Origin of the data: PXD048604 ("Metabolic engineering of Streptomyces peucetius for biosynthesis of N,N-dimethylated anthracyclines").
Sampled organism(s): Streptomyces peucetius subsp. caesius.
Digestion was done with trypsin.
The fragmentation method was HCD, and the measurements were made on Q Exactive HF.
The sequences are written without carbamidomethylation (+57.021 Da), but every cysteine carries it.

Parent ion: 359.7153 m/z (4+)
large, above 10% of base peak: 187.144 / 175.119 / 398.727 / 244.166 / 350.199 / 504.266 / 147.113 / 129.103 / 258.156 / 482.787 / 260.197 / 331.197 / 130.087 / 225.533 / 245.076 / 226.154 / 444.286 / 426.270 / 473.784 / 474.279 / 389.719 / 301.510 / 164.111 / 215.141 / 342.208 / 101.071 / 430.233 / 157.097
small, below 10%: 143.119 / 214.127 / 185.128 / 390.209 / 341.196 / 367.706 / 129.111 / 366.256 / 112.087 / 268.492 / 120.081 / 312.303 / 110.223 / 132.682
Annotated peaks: 112.087 = Imm-R-17; 129.103 = y1-18; 129.111 = a1; 130.087 = y1-17; 147.113 = y1; 157.097 = y3-18^2+; 226.154 = y2-18; 244.166 = y2; 258.156 = b2; 331.197 = y3; 341.196 = b6-18^2+; 350.199 = b6^2+; 389.719 = b7-18^2+; 390.209 = b7-17^2+; 398.727 = b7^2+; 426.270 = y4-18; 444.286 = y4
ID: RTPSTRPPVLSPK
Confidence in the match: 0.99
PTMs: none
Theoretical neutral mass: 1434.8307 Da
Precursor error: +1.0 ppm
Intensity explained: 47%
Bonds covered: 7 of 12
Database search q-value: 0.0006
Protein: ATP-dependent zinc metalloprotease FtsH (ftsH, A0ABY6I9C2)
Measured neutral mass: 1434.832 Da
Order taken from the database: R1-T2, P3-R6, P8-V9